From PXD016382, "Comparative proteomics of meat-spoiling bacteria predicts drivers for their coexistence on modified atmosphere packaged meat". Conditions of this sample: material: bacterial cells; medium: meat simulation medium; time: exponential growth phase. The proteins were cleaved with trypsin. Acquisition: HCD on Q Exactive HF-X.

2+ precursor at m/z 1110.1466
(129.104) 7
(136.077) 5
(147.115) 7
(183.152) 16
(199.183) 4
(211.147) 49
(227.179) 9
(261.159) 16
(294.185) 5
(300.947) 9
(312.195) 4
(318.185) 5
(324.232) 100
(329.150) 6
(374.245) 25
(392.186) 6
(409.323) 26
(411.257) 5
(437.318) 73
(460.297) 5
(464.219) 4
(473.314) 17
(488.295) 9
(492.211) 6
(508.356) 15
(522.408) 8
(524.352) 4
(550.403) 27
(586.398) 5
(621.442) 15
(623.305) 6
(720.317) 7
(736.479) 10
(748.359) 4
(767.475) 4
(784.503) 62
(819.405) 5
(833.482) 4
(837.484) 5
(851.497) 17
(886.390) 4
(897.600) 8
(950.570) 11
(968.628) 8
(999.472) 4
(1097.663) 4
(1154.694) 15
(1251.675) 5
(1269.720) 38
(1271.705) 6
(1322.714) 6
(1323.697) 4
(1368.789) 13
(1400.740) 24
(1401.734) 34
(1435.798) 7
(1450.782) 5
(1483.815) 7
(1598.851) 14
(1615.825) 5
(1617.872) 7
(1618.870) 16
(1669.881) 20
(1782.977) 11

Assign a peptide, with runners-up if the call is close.
PLLIIADDVDGEALPTLVLNK
Estimated probability: 0.99

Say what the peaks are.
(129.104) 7 y1-H2O
(136.077) 5 unassigned
(147.115) 7 y1
(183.152) 16 a2
(199.183) 4 LL-CO internal
(211.147) 49 b2
(227.179) 9 LL internal
(261.159) 16 y2
(294.185) 5 LPT-H2O internal
(300.947) 9 unassigned
(312.195) 4 LPT internal
(318.185) 5 unassigned
(324.232) 100 b3
(329.150) 6 unassigned
(374.245) 25 y3
(392.186) 6 unassigned
(409.323) 26 a4
(411.257) 5 unassigned
(437.318) 73 b4
(460.297) 5 unassigned
(464.219) 4 unassigned
(473.314) 17 y4
(488.295) 9 unassigned
(492.211) 6 unassigned
(508.356) 15 unassigned
(522.408) 8 a5
(524.352) 4 PTLVL internal
(550.403) 27 b5
(586.398) 5 y5
(621.442) 15 b6
(623.305) 6 unassigned
(720.317) 7 unassigned
(736.479) 10 unassigned
(748.359) 4 unassigned
(767.475) 4 y7-NH3
(784.503) 62 y7
(819.405) 5 unassigned
(833.482) 4 b8-H2O
(837.484) 5 unassigned
(851.497) 17 b8
(886.390) 4 unassigned
(897.600) 8 unassigned
(950.570) 11 b9
(968.628) 8 y9
(999.472) 4 unassigned
(1097.663) 4 y10
(1154.694) 15 y11
(1251.675) 5 unassigned
(1269.720) 38 y12
(1271.705) 6 unassigned
(1322.714) 6 unassigned
(1323.697) 4 unassigned
(1368.789) 13 y13
(1400.740) 24 unassigned
(1401.734) 34 unassigned
(1435.798) 7 b14
(1450.782) 5 unassigned
(1483.815) 7 y14
(1598.851) 14 y15
(1615.825) 5 unassigned
(1617.872) 7 unassigned
(1618.870) 16 unassigned
(1669.881) 20 y16
(1782.977) 11 y17

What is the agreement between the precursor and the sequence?
Error +14.7 ppm vs. calculated m/z 1110.1303.

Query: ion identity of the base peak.
The ion b3 gives the peak at m/z 324.232; it corresponds to the first 3 residues (PLL), charge 1+.

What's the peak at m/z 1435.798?
The identity of the m/z 1435.798 peak is b14: the first 14 residues (PLLIIADDVDGEAL), charge 1+.